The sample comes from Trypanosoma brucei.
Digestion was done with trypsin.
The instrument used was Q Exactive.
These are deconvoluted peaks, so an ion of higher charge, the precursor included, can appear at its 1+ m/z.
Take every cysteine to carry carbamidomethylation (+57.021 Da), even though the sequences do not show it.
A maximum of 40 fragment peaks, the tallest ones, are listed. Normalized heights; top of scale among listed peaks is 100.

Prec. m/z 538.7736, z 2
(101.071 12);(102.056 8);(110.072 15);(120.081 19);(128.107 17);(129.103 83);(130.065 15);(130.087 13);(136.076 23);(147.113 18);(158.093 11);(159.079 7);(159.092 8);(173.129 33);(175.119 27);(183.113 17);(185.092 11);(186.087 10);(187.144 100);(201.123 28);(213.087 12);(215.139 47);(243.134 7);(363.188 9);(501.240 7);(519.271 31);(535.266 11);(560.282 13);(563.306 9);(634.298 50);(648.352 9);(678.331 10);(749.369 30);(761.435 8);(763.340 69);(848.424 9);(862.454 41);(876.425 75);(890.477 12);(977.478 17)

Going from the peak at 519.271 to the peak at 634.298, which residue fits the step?
The difference is 115.027, which corresponds to aspartate (D), residue mass 115.027.

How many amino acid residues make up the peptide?
Its length is 9 residues.

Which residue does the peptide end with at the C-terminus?
Arginine, R.

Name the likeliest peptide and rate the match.
VTLEDVNMR
Confidence: 99%

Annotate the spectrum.
  876.425 y(7)
  763.340 y(6)
  634.298 y(5)
  173.129 a(2)
  519.271 y(4)
  201.123 b(2)
  175.119 y(1)
  183.113 b(2)-H2O
  977.478 y(8)
  158.093 y(1)-NH3
  102.056 Imm-E